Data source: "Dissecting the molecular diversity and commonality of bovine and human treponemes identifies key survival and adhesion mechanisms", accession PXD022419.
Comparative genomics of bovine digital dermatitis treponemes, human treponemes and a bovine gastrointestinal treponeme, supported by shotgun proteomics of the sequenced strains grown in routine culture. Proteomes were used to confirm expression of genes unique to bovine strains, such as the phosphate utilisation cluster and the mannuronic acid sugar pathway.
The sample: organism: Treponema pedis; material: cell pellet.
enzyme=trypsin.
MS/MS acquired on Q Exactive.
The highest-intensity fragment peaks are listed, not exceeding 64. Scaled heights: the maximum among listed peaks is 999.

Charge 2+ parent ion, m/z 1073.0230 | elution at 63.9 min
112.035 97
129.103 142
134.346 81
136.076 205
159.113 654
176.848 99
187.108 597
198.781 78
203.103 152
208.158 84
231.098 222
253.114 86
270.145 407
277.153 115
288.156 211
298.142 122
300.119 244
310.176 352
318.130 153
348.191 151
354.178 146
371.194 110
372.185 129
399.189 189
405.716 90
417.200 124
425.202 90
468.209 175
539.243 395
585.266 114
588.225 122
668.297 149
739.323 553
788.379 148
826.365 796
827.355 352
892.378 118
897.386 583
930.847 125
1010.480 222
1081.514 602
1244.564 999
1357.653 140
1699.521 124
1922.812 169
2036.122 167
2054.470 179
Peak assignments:
y1-H2O	129.103
Y immonium	136.076
a2	159.113
b2	187.108
int. TE-CO	203.103
int. TE	231.098
b3-H2O	270.145
int. LY	277.153
b3	288.156
int. TES-H2O	300.119
y2	310.176
int. TES	318.130
int. ALY	348.191
int. SVNA	372.185
b4-H2O	399.189
b4	417.200
y3	425.202
y4	539.243
y5	668.297
y6	739.323
b8	788.379
y7	826.365
y8	897.386
y9	1010.480
y10	1081.514
y11	1244.564
y12	1357.653
Best hit: SVTESVNALYALASAENDYK
Match probability: 0.99
Lower-ranked matches: none
Formula: C93H145N23O35
Mass error: +1.9 ppm
Backbone bonds with an ion: 14 of 19
From protein: Ferritin (TPE_0821, S5ZL64)
Protein positions: 96-115
Stretches of unproven order: S1-V2, S5-A8, Y19-K20